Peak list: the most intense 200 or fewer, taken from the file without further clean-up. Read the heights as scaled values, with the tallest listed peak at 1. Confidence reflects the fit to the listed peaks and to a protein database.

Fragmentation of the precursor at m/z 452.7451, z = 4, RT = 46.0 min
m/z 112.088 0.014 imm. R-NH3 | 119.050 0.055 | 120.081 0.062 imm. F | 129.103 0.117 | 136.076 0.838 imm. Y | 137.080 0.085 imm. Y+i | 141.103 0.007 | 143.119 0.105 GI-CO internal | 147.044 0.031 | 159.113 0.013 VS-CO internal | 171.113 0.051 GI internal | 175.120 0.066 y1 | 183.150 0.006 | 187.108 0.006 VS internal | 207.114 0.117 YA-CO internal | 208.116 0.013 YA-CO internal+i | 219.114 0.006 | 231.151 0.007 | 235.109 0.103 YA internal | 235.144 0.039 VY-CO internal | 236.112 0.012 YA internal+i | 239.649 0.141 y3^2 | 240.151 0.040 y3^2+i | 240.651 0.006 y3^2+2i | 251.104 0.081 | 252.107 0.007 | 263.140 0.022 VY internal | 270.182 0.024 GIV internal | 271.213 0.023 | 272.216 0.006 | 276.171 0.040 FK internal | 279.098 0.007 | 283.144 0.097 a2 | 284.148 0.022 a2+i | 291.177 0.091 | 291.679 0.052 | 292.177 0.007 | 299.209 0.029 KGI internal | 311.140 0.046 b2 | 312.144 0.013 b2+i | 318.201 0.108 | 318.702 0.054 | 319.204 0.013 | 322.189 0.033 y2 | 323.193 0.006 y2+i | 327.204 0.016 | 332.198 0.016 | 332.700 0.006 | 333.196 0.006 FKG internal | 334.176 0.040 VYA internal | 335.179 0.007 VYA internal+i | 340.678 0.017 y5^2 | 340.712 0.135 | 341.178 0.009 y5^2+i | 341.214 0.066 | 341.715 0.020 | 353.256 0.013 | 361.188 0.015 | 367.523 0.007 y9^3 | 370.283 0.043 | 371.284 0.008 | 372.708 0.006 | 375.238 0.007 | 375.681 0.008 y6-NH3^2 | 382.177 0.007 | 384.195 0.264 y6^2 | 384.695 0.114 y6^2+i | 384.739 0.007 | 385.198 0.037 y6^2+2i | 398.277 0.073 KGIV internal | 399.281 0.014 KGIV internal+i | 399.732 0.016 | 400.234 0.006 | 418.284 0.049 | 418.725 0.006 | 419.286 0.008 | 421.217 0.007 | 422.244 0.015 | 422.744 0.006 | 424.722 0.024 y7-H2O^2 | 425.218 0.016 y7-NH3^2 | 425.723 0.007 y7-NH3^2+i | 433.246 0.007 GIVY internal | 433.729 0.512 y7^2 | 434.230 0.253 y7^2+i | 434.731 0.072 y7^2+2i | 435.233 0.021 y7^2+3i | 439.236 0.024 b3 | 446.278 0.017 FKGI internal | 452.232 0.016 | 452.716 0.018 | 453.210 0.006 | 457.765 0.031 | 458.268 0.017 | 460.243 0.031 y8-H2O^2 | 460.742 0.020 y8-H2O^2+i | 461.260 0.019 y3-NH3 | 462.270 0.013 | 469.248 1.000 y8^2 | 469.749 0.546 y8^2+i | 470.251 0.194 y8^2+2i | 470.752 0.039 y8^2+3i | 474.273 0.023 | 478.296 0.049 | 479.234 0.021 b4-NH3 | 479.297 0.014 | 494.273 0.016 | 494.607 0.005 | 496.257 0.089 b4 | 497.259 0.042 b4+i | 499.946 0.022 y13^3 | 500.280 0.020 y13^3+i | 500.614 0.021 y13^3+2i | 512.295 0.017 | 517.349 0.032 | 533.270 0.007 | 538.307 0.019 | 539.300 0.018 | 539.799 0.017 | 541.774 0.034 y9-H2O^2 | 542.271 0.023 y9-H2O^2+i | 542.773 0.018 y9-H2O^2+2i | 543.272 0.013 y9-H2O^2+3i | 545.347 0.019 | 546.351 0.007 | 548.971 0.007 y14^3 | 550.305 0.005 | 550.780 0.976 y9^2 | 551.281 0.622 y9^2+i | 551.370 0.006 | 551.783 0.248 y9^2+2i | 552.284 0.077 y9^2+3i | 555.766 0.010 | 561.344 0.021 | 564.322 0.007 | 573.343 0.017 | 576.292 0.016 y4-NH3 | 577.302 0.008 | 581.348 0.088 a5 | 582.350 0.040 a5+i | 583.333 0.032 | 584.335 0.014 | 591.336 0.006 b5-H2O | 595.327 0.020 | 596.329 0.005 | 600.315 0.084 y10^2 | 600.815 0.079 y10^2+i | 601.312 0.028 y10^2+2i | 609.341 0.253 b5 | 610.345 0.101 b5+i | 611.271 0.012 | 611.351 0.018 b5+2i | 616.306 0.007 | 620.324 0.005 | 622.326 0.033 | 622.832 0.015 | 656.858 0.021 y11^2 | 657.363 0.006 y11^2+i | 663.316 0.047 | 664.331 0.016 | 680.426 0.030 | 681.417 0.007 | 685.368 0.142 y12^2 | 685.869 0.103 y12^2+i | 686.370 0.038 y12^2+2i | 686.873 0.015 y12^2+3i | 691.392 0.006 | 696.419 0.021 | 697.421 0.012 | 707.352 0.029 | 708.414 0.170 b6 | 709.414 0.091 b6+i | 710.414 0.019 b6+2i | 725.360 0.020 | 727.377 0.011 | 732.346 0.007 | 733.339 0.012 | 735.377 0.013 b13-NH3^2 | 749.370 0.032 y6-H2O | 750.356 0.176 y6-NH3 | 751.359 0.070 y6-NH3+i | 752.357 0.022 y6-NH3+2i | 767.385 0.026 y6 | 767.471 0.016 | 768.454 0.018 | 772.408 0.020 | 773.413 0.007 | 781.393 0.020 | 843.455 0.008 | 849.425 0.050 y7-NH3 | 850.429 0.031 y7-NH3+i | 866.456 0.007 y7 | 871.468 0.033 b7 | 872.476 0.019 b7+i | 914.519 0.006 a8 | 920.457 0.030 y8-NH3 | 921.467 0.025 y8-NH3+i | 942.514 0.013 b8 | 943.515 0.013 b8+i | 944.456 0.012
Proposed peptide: YFKGIVYAVSSDRFR (prob. 99%)
PTMs: none
Monoisotopic mass: 1806.9417 Da
Precursor mass error: +5.3 ppm
Share of listed intensity explained: 82%
Bond coverage: 13 of 14
Protein match: Neuronal migration protein doublecortin (DCX, O43602)
Protein positions: 64-78
Protein's organism: Homo sapiens
Order taken from the database: S11-D12

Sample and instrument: The sample comes from Homo sapiens. The sample was digested using trypsin. Fragmentation method: HCD.